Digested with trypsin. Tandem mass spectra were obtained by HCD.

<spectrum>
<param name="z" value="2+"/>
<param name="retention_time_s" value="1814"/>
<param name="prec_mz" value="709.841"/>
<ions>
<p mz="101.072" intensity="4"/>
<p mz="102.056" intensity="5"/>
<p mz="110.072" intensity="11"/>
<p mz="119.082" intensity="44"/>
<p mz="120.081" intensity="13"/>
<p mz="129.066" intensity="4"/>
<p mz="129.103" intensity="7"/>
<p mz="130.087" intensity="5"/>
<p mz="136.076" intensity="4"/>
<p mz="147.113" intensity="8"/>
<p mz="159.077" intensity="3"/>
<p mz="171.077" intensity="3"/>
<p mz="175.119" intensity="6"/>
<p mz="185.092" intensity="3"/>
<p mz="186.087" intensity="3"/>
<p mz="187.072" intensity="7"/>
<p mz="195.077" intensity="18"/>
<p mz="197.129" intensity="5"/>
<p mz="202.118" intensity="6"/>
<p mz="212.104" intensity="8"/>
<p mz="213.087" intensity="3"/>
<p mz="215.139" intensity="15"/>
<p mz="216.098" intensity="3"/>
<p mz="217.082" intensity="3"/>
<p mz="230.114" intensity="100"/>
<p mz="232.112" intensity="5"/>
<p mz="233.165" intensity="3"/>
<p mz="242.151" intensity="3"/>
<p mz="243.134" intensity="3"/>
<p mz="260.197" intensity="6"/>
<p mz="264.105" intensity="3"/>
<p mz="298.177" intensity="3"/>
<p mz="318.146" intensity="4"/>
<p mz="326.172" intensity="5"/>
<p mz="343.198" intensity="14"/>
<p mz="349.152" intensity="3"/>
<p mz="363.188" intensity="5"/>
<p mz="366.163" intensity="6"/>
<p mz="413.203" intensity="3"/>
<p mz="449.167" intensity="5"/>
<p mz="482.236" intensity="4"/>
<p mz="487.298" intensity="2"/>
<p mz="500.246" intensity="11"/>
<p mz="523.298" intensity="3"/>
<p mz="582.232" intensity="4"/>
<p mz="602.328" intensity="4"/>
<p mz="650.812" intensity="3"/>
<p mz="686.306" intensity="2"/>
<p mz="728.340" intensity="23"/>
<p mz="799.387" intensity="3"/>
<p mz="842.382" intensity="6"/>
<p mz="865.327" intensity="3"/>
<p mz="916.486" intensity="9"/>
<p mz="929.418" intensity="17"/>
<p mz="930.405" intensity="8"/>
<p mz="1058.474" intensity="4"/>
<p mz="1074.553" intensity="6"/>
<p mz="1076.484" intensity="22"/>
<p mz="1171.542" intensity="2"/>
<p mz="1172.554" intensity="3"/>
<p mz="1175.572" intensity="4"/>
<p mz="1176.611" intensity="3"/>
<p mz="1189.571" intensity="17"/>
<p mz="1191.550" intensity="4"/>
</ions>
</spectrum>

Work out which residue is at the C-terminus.
Lysine, symbol K.

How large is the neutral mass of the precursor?
In daltons, 1417.667, from (m/z − 1.00728) × 2.

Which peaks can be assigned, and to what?
147.113 is y1 +K; 363.188 is y3 +TD; 500.246 is y4 +H; 728.340 is y6 +PM; 842.382 is y7 +N; 929.418 is y8 +S; 1076.484 is y9 +F; 1189.571 is y10 +I; 230.114 is b2 +TQ; 343.198 is b3 +I; 129.103 is y1-H2O; 130.087 is y1-NH3; 482.236 is y4-H2O; 1058.474 is y9-H2O; 212.104 is b2-H2O; 213.087 is b2-NH3; 326.172 is b3-NH3; 202.118 is a2; 217.082 is int(TD); 242.151 is int(QI); 349.152 is int(FSN); 582.232 is int(PMHTD); 101.072 is imm. Q; 110.072 is imm. H; 120.081 is imm. F

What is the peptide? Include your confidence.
{"TQIFSNPMHTDK": "high"}